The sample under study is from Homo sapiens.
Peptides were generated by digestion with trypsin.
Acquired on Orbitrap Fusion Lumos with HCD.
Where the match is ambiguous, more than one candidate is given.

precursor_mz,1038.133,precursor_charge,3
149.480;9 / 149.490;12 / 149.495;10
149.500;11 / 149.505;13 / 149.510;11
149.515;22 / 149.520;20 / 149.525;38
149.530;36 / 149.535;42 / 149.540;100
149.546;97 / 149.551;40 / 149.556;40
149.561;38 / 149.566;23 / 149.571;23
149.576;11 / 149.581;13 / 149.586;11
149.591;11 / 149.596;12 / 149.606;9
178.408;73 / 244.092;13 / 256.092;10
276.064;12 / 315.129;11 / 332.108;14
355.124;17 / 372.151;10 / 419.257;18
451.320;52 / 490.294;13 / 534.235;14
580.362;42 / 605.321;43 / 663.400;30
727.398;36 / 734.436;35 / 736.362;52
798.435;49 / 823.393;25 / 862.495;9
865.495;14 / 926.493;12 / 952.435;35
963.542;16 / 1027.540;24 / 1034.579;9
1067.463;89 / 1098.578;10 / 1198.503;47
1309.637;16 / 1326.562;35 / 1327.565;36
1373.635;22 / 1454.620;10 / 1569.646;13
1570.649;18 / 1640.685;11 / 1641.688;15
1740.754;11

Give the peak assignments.
451.320 = y1, 580.362 = y2, 727.398 = y3, 798.435 = y4, 926.493 = y5, 1027.540 = y6, 1098.578 = y7, 1373.635 = y9, 419.257 = b1, 490.294 = b2, 605.321 = b3, 736.362 = b4, 823.393 = b5, 952.435 = b6, 1067.463 = b7, 1198.503 = b8, 1326.562 = b9, 1454.620 = b10, 1569.646 = b11, 1640.685 = b12, 663.400 = y3-CH4SO, 734.436 = y4-CH4SO, 862.495 = y5-CH4SO, 963.542 = y6-CH4SO, 1034.579 = y7-CH4SO, 1309.637 = y9-CH4SO, 315.129 = internal QDA, 332.108 = internal SED, 372.151 = internal QQD, 1327.565 = b9 13C, 1570.649 = b11 13C, 1641.688 = b12 13C

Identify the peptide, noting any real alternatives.
[TMTpro]-NADMSEDMQQDAVDC[Carbamidomethyl]ATQAM[Oxidation]EK[TMTpro], probability 99%

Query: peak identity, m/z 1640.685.
Identity of m/z 1640.685: b12 - the first 12 residues (NADMSEDMQQDA), charge 1+.